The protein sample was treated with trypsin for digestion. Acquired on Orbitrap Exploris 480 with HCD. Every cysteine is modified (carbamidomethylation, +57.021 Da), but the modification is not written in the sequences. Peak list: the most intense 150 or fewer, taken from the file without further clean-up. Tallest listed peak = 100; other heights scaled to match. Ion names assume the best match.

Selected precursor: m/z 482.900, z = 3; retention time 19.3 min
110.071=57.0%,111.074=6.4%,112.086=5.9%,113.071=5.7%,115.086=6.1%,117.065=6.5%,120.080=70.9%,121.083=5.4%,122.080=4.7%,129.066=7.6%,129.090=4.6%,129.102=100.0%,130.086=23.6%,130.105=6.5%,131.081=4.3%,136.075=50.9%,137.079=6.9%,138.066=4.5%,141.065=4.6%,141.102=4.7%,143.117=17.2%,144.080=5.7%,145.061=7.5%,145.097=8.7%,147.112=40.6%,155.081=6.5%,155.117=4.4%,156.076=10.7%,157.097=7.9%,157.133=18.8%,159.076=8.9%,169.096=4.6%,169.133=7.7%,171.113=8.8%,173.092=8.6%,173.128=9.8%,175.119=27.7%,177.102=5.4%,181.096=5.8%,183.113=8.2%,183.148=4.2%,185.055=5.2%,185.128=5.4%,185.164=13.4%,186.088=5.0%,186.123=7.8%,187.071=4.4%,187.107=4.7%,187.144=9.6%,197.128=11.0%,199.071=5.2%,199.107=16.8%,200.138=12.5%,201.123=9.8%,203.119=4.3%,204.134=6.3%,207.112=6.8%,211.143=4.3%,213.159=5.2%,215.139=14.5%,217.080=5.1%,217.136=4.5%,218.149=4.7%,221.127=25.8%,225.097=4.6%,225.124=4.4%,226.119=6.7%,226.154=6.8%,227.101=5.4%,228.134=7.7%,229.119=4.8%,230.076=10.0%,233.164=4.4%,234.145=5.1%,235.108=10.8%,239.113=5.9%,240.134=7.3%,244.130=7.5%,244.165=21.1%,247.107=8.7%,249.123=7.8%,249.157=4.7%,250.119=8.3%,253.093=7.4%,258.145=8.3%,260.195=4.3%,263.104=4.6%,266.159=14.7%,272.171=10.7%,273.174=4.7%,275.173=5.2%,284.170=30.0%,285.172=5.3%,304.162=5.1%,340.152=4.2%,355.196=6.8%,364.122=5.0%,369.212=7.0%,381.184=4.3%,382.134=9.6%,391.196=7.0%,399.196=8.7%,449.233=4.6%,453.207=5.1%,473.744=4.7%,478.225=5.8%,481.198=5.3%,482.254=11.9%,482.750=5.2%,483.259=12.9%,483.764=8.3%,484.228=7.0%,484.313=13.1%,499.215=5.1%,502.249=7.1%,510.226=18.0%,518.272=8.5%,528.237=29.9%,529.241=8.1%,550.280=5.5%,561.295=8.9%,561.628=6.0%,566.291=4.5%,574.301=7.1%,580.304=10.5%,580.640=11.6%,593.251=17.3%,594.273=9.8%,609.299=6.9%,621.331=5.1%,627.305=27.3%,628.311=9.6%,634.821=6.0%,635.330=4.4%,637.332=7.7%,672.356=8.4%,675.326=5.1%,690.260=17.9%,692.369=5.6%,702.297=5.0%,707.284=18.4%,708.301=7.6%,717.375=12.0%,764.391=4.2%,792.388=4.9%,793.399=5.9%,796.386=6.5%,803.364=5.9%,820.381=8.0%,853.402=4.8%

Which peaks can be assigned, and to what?
immonium H (110.071), immonium H iso1 (111.074), immonium F (120.080), immonium F iso1 (121.083), y1-H2O (129.102), y1-NH3 (130.086), y1-H2O iso1 (130.105), y1 (147.112), b2-H2O (226.119), b2-NH3 (227.101), b2 (244.130), y2-H2O (266.159), y2 (284.170), y2 iso1 (285.172), int EDH-H2O (364.122), y3-H2O (381.184), int EDH (382.134), b3 (391.196), y3 (399.196), b4 (478.225), int VEDH (481.198), y4-H2O (510.226), y4 (528.237), y4 iso1 (529.241), b5 (593.251), y5-H2O (609.299), y5 (627.305), y5 iso1 (628.311), b6-NH3 (690.260), b6 (707.284), a7 (792.388), b7-NH3 (803.364), b7 (820.381)

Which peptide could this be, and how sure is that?
KDFSDNLVEDHK - 99%

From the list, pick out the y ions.
y1, y2, y3, y4 and y5.

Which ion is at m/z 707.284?
m/z 707.284 is b6: the first 6 residues (KDFSDN), charge 1+.

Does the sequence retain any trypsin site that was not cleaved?
Uncut after K1; total 1.

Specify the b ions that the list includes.
b2, b3, b4, b5, b6 and b7.